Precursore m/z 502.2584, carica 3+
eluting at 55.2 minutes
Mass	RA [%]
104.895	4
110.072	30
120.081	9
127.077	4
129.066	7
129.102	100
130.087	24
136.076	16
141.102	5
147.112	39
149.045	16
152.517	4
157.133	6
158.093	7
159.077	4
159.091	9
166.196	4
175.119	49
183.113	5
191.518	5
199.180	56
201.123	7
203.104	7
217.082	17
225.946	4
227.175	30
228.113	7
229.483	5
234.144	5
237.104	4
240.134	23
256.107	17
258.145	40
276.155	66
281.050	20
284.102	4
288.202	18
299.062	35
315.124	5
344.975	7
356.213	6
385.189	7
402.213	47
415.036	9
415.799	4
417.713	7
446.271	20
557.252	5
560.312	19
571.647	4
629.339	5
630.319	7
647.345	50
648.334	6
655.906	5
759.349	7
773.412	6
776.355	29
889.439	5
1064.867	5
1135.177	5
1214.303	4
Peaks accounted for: {"y(6)": 647.345, "y(1)": 175.119, "y(4)": 446.271, "y(5)": 560.312, "y(2)": 288.202, "y(1)-NH3": 158.093, "b(2)": 203.104, "b(7)": 759.349, "b(11)-NH3^2": 557.252, "y(6)-H2O": 629.339}
Interpretation: TTKPDSEVSNASLR
Match probability: 99%
Modified residues: none | Intensity explained: 19% | Backbone bonds with an ion: 7 of 13 | Source protein: Maestro heat-like repeat-containing protein family member 1 (TRIADDRAFT_52558, B3RJ38) | Precursor neutral mass: 1503.753 Da

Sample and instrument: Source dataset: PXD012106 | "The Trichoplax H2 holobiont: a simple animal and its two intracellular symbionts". The sample was sourced from Trichoplax sp. H2. Sample details: material: whole animals. The sample was digested using trypsin. Acquisition details: instrument Q Exactive, fragmentation HCD.